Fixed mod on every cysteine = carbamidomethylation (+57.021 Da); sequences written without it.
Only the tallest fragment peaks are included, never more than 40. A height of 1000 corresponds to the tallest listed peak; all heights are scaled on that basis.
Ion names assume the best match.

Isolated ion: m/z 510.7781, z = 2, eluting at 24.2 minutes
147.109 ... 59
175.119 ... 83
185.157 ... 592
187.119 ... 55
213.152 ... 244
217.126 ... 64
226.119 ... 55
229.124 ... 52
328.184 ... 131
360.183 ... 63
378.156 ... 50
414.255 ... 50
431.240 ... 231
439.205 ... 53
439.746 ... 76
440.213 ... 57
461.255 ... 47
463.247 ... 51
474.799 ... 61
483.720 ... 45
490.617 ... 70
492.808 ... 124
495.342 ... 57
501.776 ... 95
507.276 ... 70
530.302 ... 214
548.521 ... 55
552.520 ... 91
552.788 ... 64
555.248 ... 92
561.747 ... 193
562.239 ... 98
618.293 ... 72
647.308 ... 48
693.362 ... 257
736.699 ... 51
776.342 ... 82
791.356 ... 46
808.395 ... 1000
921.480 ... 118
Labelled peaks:
y1: 175.119
y4: 431.240
y5: 530.302
y6: 693.362
y7: 808.395
y8: 921.480
b3: 328.184
y7-17: 791.356
parent-18(2+): 501.776
Best hit: VIDYVAANR (secure)
Modified residues: none
Theoretical neutral mass: 1019.5400 Da
Precursor error: +1.6 ppm
Bond coverage: 6 of 8
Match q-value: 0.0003
Source protein: Uncharacterized protein (TGME49_222240, S8FB73)
Residues whose order the peaks leave open: A6-N8

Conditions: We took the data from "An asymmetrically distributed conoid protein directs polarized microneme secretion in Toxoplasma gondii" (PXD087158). The specimen is from Toxoplasma gondii ME49. Recorded for this sample: extract: streptavidin enrichment of biotinylated proteins, in-gel tryptic digest. Cleavage enzyme: trypsin.